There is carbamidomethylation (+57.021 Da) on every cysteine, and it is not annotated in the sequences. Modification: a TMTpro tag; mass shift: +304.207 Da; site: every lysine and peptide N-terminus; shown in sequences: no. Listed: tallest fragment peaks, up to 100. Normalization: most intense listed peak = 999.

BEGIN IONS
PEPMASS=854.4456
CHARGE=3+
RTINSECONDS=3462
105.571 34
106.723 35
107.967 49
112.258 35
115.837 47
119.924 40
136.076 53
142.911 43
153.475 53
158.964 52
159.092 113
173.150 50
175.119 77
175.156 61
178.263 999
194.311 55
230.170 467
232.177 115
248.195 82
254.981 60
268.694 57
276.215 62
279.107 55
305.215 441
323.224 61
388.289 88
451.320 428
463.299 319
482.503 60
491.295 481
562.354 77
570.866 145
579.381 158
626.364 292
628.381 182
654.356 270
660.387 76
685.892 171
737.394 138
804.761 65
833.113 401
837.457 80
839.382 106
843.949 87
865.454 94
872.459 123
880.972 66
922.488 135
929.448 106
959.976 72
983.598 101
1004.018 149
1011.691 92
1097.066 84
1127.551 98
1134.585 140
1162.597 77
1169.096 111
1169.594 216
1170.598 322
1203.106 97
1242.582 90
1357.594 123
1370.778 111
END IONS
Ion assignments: 451.320: y1 +K | 579.381: y2 +Q | 1011.691: y3 +K | 570.866: y4^2 +E | 628.381: y5^2 +D | 1370.778: y6 +D | 685.892: y6^2 | 880.972: y9^2 +QFD | 491.295: b1 +W | 654.356: b2 +Y | 929.448: b4 +M(+15.99)Q | 562.354: y2-NH3 | 872.459: y9-NH3^2 | 737.394: b3-CH4SO | 865.454: b4-CH4SO | 1127.551: b6-CH4SO | 1242.582: b7-CH4SO | 463.299: a1 | 626.364: a2 | 833.113: parent-CH4SO^3 | 136.076: Imm-Y | 159.092: Imm-W | 305.215: intact tag
Proposed sequence: WYM(+15.99)QFDDDEKQK, confident
Modified residues: oxidation on M3
Elemental formula: C97[13C]21H176N20[15N]6O34S
Source protein: AP-2 complex subunit sigma (Ap2s1, P62743)
Species: Mus musculus
Order not fixed by the main ion series: F5-D6

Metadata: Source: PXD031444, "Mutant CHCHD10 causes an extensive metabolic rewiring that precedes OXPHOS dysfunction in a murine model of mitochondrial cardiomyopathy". This one is from Mus musculus. The sample: material: heart. Peptides were produced with trypsin as the protease. Instrument: Orbitrap Fusion Lumos, HCD.